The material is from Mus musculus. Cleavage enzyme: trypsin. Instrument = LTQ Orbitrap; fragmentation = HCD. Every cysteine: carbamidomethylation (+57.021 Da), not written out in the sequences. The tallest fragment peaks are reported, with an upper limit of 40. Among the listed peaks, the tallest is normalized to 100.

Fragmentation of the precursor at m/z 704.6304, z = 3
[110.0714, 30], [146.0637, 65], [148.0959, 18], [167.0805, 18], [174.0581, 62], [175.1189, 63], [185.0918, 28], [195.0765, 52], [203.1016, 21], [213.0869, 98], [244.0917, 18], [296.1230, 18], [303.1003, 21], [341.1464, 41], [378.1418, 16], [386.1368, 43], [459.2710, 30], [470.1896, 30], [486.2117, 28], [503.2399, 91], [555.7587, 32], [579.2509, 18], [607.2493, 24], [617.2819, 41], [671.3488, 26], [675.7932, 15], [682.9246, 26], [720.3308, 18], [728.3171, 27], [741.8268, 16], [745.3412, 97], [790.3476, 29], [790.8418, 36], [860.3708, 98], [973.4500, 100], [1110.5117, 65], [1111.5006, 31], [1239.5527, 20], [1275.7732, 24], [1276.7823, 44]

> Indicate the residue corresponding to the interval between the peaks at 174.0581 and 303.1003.
gap=129.0422; residue=glutamate (E); residue mass=129.0426

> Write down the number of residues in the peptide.
17 residues in total.

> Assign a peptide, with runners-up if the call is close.
[+42.0106]-METEPDQEHLDQNPCAR
Assignment confidence: confident, 99%

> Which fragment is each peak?
- immonium H, 110.0714
- a1, 146.0637
- b1, 174.0581
- y1, 175.1189
- internal PD-CO, 185.0918
- internal PD, 213.0869
- internal DQ, 244.0917
- b2, 303.1003
- internal PDQ, 341.1464
- b3-H2O, 386.1368
- internal EPDQ, 470.1896
- y4-NH3, 486.2117
- y4, 503.2399
- y9^2+, 555.7587
- internal PDQEH, 607.2493
- y5, 617.2819
- y11-NH3^2+, 675.7932
- internal PDQEHL, 720.3308
- y6-NH3, 728.3171
- y12^2+, 741.8268
- y6, 745.3412
- y13^2+, 790.3476
- y7, 860.3708
- y8, 973.4500
- y9, 1110.5117
- y10, 1239.5527

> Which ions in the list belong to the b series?
b1 and b2.

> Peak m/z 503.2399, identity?
The peak at m/z 503.2399 is y4: the last 4 residues (PCAR), charge 1+.

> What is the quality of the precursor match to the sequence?
Since the calculated m/z is 704.6301, the error works out to +0.5 ppm.